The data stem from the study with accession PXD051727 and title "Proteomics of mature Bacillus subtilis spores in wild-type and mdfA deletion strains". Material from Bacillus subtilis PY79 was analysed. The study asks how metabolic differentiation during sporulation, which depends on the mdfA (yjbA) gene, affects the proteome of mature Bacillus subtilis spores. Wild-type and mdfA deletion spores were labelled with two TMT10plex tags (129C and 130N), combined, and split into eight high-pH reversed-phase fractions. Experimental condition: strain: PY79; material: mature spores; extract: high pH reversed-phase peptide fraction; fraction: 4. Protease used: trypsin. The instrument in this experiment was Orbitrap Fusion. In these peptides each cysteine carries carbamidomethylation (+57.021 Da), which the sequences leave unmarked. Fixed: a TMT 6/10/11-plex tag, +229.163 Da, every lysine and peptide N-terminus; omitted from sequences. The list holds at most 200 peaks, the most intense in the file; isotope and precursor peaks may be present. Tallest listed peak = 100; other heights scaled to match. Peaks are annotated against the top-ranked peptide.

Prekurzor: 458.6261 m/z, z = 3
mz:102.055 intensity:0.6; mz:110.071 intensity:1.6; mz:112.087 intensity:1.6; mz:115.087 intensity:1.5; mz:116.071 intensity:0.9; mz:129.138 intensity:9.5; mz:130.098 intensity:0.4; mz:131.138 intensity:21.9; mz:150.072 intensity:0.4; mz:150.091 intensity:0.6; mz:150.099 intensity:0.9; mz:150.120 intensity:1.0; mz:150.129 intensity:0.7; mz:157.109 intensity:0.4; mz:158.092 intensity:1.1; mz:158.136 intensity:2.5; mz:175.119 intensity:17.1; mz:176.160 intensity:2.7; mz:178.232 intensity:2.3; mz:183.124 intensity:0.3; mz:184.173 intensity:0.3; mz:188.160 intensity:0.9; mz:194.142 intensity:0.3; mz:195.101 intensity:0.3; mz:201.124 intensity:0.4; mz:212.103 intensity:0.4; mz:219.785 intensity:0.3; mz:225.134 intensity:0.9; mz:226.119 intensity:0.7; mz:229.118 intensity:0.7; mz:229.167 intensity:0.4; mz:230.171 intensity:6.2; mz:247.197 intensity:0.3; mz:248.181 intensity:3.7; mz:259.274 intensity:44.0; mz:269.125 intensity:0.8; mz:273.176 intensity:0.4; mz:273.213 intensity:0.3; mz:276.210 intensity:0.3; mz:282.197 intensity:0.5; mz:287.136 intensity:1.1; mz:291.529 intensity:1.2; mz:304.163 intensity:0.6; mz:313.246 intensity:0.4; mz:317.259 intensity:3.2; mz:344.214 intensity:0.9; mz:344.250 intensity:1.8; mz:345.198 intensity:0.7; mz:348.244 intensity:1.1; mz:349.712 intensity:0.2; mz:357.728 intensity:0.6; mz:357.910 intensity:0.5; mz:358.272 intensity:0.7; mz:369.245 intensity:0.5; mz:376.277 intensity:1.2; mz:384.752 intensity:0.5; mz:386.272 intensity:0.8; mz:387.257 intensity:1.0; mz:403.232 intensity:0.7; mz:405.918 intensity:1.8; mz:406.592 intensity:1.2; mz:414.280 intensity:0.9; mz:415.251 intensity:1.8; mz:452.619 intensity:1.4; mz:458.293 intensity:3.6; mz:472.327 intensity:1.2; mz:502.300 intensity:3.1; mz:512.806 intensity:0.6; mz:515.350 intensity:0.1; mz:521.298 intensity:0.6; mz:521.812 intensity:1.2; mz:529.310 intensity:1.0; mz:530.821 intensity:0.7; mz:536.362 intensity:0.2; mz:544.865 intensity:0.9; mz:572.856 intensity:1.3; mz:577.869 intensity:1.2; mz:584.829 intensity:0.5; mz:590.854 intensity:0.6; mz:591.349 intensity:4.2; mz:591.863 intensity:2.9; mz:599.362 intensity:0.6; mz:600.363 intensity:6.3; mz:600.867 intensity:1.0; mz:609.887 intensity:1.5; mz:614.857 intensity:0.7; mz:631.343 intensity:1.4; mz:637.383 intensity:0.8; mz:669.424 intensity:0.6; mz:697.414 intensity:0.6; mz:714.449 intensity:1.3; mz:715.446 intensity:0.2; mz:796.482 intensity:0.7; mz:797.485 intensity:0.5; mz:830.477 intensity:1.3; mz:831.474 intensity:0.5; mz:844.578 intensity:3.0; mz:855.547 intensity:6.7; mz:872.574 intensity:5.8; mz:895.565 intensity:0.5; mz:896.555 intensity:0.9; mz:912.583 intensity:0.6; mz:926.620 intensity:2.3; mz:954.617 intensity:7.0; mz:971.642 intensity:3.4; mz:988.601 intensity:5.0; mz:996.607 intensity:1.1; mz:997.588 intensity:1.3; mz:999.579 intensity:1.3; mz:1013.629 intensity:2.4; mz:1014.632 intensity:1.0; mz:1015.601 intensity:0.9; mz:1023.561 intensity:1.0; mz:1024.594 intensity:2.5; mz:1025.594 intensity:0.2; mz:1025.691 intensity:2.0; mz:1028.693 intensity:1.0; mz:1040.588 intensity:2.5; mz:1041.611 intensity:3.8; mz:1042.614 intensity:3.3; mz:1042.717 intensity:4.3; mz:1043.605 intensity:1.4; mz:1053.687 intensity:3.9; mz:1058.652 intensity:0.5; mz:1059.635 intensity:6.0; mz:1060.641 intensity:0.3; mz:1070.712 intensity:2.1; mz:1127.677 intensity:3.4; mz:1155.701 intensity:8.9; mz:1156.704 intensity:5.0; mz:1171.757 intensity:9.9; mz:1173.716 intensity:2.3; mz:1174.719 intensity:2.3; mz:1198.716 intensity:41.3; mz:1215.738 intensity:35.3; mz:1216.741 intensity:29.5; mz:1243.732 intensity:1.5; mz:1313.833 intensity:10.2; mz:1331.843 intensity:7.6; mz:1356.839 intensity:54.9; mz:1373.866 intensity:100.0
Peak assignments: 175.119 is y(1)+ | 304.163 is y(2)+ | 403.232 is y(3)+ | 502.300 is y(4)+ | 631.343 is y(5)+ | 988.601 is y(6)+ | 386.272 is b(1)+ | 872.574 is b(3)+ | 971.642 is b(4)+ | 1070.712 is b(5)+ | 157.109 is y(1)-H2O+ | 158.092 is y(1)-NH3+ | 287.136 is y(2)-NH3+ | 855.547 is b(3)-NH3+ | 954.617 is b(4)-NH3+ | 1053.687 is b(5)-NH3+ | 591.863 is b(6)-NH3++ | 844.578 is a(3)+ | 1042.717 is a(5)+ | 452.619 is precursor-H2O+++ | 1373.866 is precursor+ | 102.055 is imm. E | 112.087 is imm. R-NH3 | 230.171 is cleaved tag | 129.138 is tag reporter | 131.138 is tag reporter
Proposed peptide: RKEVVER (confidence 90%)
PTMs: only the fixed ones
Calculated monoisotopic mass: 1372.8556 Da
Precursor mass error: +0.6 ppm
Backbone bonds with an ion: 6 of 6
Protein: Transcription elongation factor GreA (greA, P80240)
Location: 29-35
Species: Bacillus subtilis